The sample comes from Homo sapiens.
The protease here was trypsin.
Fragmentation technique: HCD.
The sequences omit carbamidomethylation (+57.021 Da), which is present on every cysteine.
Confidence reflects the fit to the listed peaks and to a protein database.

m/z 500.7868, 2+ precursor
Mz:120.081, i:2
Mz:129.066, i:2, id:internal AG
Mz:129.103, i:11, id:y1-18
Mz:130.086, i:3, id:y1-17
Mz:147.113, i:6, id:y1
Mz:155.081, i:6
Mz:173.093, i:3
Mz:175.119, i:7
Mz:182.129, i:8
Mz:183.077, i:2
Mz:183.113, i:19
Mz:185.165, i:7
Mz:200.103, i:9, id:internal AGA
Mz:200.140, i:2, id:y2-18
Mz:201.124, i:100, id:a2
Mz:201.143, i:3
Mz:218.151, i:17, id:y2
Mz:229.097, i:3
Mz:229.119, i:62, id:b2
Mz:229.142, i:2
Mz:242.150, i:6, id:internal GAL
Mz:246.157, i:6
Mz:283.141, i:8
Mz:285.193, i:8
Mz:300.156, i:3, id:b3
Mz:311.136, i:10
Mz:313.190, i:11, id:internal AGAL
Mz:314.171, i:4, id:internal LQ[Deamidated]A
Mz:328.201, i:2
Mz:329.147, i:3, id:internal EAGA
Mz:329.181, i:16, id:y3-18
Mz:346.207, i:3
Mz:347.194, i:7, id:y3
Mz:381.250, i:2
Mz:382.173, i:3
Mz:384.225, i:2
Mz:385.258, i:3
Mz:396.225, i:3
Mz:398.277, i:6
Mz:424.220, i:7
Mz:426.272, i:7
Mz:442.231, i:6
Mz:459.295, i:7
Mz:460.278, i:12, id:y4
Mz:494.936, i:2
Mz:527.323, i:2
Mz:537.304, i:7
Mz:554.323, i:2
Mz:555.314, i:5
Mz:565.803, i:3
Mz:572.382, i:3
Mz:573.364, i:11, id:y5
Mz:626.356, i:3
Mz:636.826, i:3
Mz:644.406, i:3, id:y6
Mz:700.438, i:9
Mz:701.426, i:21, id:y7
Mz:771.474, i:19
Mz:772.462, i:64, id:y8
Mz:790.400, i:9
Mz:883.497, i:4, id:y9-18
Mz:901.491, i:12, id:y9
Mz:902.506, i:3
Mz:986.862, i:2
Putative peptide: VEAGALLQ[Deamidated]AK
Reliability: firm, 99%
Competing matches: none in contention
Modified residues: deamidation on Q8
Formula: C44H77N11O15
Calculated mass: 999.5601 Da
Share of listed intensity explained: 64%
Source protein: Phakinin (BFSP2, Q13515)
Position in protein: 288-297
Neutral mass: 999.559 Da